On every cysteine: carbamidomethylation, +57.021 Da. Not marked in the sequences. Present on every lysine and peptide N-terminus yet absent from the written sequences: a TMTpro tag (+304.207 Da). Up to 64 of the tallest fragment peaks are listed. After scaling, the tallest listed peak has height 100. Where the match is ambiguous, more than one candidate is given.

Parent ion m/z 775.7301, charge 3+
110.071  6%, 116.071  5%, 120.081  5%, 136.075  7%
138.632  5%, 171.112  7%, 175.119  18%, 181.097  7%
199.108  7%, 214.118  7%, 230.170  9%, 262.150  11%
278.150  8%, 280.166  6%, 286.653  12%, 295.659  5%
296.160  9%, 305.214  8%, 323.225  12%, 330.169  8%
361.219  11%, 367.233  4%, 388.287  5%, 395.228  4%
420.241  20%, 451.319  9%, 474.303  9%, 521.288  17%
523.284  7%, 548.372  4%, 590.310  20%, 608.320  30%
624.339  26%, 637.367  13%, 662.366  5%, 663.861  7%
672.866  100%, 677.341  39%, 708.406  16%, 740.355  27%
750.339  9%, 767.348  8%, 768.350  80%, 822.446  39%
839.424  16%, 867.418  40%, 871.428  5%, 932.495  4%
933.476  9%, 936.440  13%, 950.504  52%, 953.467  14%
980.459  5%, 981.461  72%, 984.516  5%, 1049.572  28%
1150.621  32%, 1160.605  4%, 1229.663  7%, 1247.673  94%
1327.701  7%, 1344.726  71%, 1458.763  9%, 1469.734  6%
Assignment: DTSCVNPPTVQNAYIVSR - near certain
Chemical formula: C93[13C]7H162N26[15N]2O33S | Precursor mass error: -3.0 ppm | Share of listed intensity explained: 84% | Cleavages seen: 17 of 17 | Organism: Homo sapiens | Measured neutral mass: 2324.168 Da | Order taken from the database: none
Fragment assignments: 136.08 imm(Y) | 171.11 PT-CO internal | 175.12 y1 | 181.10 PT-H2O internal | 199.11 PT internal | 214.12 VN internal | 262.15 y2 | 278.15 PPT-H2O internal | 296.16 PPT internal | 305.21 tag ion | 361.22 y3 | 395.23 PPTV internal | 420.24 b1 | 474.30 y4 | 521.29 b2 | 523.28 PPTVQ internal | 590.31 b3-H2O | 608.32 b3 | 624.34 y11^2 | 637.37 y5 | 663.86 y12-H2O^2 | 672.87 y12^2 | 708.41 y6 | 740.36 a4 | 750.34 b4-H2O | 768.35 b4 | 822.45 y7 | 839.42 a5 | 867.42 b5 | 932.50 y8-H2O | 933.48 y8-NH3 | 950.50 y8 | 953.47 a6 | 981.46 b6 | 1049.57 y9 | 1150.62 y10 | 1229.66 y11-H2O | 1247.67 y11 | 1327.70 y12-NH3 | 1344.73 y12 | 1458.76 y13

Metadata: The sample originates from Homo sapiens. The sample was digested using trypsin. Peptides were fragmented with HCD and the spectra were recorded on Orbitrap Exploris 480.